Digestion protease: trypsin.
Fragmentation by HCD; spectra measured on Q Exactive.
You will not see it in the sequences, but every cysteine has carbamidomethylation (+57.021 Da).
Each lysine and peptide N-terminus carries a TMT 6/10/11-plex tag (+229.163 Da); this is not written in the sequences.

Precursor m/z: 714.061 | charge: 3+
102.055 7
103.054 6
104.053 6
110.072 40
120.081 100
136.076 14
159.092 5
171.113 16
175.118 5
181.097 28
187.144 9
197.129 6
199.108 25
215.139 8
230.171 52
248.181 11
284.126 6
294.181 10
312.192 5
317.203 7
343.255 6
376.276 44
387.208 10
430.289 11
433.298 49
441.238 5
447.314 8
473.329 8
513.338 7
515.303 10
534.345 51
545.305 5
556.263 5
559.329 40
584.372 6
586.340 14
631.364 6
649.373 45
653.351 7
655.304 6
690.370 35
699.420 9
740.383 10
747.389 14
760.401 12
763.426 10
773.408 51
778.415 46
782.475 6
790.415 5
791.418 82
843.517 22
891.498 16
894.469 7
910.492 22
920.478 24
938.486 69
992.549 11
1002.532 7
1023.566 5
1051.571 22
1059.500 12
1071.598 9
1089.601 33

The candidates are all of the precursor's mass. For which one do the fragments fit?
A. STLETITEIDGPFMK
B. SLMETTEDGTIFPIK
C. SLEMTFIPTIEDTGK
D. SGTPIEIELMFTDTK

C = SLEMTFIPTIEDTGK. Matched ions (b and y): 3 for A, 6 for B, 16 for C and 2 for D.

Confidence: firm
Matched peaks: E immonium at 102.06, M immonium at 104.05, F immonium at 120.08, int PT-CO at 171.11, int PT-H2O at 181.10, int TI-CO at 187.14, int TI-H2O at 197.13, int PT at 199.11, int TI at 215.14, intact tag at 230.17, int IPT-H2O at 294.18, int IPT at 312.19, b_1 at 317.20, y_1 at 376.28, b_2 at 430.29, y_2 at 433.30, int PTIE at 441.24, y_3 at 534.35, y_8++ at 545.31, int PTIED at 556.26, b_3 at 559.33, y_4-H2O at 631.36, y_4 at 649.37, b_4 at 690.37, y_5-H2O at 760.40, a_5 at 763.43, b_5-H2O at 773.41, y_5 at 778.42, b_5 at 791.42, y_6 at 891.50, a_6 at 910.49, b_6-H2O at 920.48, b_6 at 938.49, y_7 at 992.55, b_7 at 1051.57, y_8-H2O at 1071.60, y_8 at 1089.60